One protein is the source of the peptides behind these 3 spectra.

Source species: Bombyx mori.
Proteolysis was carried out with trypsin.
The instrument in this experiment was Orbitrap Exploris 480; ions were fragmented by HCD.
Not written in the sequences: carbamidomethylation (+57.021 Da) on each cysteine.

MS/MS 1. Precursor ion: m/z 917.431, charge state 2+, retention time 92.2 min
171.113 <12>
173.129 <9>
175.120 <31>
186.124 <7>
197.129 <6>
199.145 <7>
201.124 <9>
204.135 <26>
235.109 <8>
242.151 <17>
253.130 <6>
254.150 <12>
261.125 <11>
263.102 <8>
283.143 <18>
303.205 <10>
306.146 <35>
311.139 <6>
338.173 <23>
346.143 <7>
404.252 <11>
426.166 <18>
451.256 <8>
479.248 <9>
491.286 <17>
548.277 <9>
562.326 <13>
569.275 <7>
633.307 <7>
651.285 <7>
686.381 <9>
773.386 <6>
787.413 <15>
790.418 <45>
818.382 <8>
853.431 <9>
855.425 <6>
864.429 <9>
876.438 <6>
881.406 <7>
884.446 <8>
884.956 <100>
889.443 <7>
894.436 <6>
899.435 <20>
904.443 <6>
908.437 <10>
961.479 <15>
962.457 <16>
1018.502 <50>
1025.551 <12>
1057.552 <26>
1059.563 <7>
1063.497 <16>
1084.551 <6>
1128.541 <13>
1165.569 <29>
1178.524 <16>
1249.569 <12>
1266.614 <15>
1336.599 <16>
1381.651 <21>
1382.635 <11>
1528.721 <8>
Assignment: AAYFN[+0.9840]TFGGNPMASTVGK
Estimated confidence: near certain
Close rivals: none
Matched peaks:
  186.124 y2-H2O
  204.135 y2
  303.205 y3
  306.146 b3
  404.252 y4
  426.166 internal YFN[+0.9840]
  491.286 y5
  562.326 y6
  651.285 b6-H2O
  773.386 y8-NH3
  790.418 y8
  904.443 y9
  908.437 precursor-H2O^2
  961.479 y10
  1018.502 y11
  1165.569 y12
  1266.614 y13
  1381.651 y14
  1528.721 y15

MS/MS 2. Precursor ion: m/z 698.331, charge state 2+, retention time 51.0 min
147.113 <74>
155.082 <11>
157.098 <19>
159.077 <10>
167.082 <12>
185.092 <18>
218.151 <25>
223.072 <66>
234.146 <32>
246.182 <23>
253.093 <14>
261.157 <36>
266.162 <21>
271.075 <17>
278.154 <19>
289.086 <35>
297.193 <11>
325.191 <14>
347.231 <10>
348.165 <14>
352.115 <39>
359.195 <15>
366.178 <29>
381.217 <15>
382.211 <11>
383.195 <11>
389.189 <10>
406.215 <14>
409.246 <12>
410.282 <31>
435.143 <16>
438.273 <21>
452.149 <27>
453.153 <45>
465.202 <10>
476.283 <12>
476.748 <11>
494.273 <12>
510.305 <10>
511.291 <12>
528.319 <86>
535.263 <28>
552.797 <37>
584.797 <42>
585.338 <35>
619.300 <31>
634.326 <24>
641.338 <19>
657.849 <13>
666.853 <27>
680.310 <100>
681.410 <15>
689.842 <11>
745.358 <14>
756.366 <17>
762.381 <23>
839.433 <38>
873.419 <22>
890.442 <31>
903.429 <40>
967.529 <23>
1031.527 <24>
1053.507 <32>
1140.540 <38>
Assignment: TGPSYQQVEQMK
Estimated confidence: near certain
Close rivals: none
Matched peaks:
  147.113 y1
  159.077 b2
  278.154 y2
  389.189 y3-NH3
  406.215 y3
  619.300 y10^2
  634.326 y5
  745.358 y6-NH3
  762.381 y6
  873.419 y7-NH3
  890.442 y7
  1053.507 y8
  1140.540 y9

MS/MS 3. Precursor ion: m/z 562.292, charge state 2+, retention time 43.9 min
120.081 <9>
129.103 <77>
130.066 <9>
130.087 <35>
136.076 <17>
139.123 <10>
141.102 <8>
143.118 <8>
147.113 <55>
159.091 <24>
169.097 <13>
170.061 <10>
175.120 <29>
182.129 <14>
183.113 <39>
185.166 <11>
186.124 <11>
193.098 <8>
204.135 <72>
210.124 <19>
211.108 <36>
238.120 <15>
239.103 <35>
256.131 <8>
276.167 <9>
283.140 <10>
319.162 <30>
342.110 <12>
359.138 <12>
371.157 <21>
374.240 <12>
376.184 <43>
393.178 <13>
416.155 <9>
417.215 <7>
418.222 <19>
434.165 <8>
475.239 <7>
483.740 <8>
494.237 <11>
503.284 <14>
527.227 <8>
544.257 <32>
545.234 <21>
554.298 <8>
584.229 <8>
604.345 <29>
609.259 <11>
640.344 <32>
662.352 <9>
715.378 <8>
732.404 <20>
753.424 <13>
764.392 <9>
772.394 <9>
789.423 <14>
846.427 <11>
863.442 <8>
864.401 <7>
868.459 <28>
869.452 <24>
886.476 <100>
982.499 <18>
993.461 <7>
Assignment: [+42.0106]-VNDIHENIK
Estimated confidence: very likely
Close rivals: none
Matched peaks:
  129.103 y1-H2O
  130.087 y1-NH3
  147.113 y1
  238.120 b2-H2O
  239.103 b2-NH3
  256.131 b2
  371.157 b3
  374.240 y3
  494.237 internal IHEN
  503.284 y4
  640.344 y5
  753.424 y6
  868.459 y7
  982.499 y8

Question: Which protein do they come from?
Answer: Alanine--glyoxylate aminotransferase 2, mitochondrial (A0A8R1WNA8).

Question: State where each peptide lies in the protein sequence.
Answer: TGPSYQQVEQMK (32-43), AAYFNTFGGNPMASTVGK (345-362), VNDIHENIK (426-434).

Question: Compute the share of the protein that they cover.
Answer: Coverage by residue: 39 of 859 (5%).